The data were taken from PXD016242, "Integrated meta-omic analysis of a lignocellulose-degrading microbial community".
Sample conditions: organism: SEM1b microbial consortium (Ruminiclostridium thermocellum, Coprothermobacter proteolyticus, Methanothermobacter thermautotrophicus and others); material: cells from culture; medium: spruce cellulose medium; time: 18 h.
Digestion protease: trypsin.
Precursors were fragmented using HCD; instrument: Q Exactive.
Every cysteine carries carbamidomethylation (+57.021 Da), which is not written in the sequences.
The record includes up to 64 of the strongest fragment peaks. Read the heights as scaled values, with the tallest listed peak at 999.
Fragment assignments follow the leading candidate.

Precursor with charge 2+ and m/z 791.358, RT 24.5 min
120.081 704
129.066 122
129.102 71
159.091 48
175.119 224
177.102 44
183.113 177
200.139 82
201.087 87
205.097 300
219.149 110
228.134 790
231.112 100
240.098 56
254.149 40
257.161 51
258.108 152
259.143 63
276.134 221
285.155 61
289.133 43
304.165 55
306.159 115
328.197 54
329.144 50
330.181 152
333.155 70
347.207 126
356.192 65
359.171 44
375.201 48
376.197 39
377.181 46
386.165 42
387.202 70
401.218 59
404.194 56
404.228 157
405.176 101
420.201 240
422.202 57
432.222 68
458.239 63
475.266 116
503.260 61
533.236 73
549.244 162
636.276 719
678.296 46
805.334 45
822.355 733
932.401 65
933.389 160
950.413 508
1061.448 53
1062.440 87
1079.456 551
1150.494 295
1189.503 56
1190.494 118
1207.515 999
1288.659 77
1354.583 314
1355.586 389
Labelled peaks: 175.119 [y1 +R]; 306.159 [y2 +M]; 420.201 [y3 +N]; 549.244 [y4 +E]; 636.276 [y5 +S]; 822.355 [y6 +W]; 950.413 [y7 +Q]; 1079.456 [y8 +E]; 1150.494 [y9 +A]; 1207.515 [y10 +G]; 1354.583 [y11 +F]; 129.066 [b2 +AG]; 228.134 [b3 +V]; 375.201 [b4 +F]; 432.222 [b5 +G]; 503.260 [b6 +A]; 289.133 [y2-NH3]; 805.334 [y6-NH3]; 932.401 [y7-H2O]; 933.389 [y7-NH3]; 1061.448 [y8-H2O]; 1189.503 [y10-H2O]; 1190.494 [y10-NH3]; 200.139 [a3]; 347.207 [a4]; 404.228 [a5]; 475.266 [a6]; 177.102 [internal-FG-CO]; 201.087 [internal-AE]; 205.097 [internal-FG]; 240.098 [internal-EQ-H2O]; 258.108 [internal-EQ]; 276.134 [internal-FGA]; 304.165 [internal-GVF]; 329.144 [internal-AEQ]; 386.165 [internal-GAEQ]; 405.176 [internal-FGAE]; 120.081 [immonium F]; 159.091 [immonium W]; 1355.586 [y11 13C]
Sequence: AGVFGAEQWSENMR
Confidence: almost certain, 99%
Alternatives: nothing close
Modified residues: none | Molecular formula: C68H100N20O22S | Theoretical neutral mass: 1580.7042 Da | Backbone bonds with an ion: 12 of 13 | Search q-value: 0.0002 | Species: Acetivibrio thermocellus | Neutral mass: 1580.701 Da | Order not fixed by the main ion series: A1-G2